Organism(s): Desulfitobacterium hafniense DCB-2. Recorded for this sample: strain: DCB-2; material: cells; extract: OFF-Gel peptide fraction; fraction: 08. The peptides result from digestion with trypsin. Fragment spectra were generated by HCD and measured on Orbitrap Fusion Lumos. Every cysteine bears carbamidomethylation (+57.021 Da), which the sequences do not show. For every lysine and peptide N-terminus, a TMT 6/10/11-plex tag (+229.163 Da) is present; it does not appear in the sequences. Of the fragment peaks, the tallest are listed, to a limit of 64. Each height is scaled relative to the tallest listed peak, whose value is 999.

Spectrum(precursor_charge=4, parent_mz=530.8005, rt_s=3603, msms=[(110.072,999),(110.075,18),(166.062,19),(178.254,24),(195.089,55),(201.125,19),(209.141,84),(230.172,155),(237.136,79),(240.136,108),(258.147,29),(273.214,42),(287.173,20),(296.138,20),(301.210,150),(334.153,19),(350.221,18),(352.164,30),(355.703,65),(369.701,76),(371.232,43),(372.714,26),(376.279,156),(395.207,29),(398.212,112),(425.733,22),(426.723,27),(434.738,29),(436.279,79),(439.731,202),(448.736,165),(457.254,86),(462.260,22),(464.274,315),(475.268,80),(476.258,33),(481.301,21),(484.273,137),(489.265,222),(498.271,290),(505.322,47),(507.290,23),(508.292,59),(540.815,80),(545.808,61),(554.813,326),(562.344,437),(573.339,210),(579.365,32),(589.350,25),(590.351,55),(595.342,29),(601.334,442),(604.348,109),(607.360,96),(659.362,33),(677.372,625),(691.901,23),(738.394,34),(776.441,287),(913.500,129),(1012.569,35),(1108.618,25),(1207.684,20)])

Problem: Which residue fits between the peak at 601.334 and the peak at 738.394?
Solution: The gap amounts to 137.060; the matching residue is histidine (H) at residue mass 137.059.

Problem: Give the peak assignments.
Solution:
y1 +K	376.279
y2 +E	505.322
y3 +G	562.344
y4 +D	677.372
y5 +V	776.441
y6 +H	913.500
y6^2	457.254
y7 +V	1012.569
y11^2	691.901
y12^3 +H	507.290
b1 +A	301.210
b2 +Y	464.274
b3 +H	601.334
b4 +H	738.394
b4^2	369.701
b5^2 +G	398.212
b6^2 +T	448.736
b7^2 +V	498.271
b8 +L	1108.618
b8^2	554.813
b9 +V	1207.684
b9^2	604.348
y4-18	659.362
b6-18^2	439.731
b7-18^2	489.265
b8-18^2	545.808
b9-18^2	595.342
a1	273.214
a2	436.279
a3	573.339
int. HG	195.089
int. TV	201.125
int. VH-28	209.141
int. VH	237.136
int. GTV-18	240.136
int. GTV	258.147
int. HGT	296.138
int. LVH	350.221
int. HVD	352.164
int. GTVL	371.232
int. HGTV	395.207
H immonium	110.072
cleaved tag	230.172

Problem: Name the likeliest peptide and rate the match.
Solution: AYHHGTVLVHVDGEK
P(correct): 0.99
Runners-up: -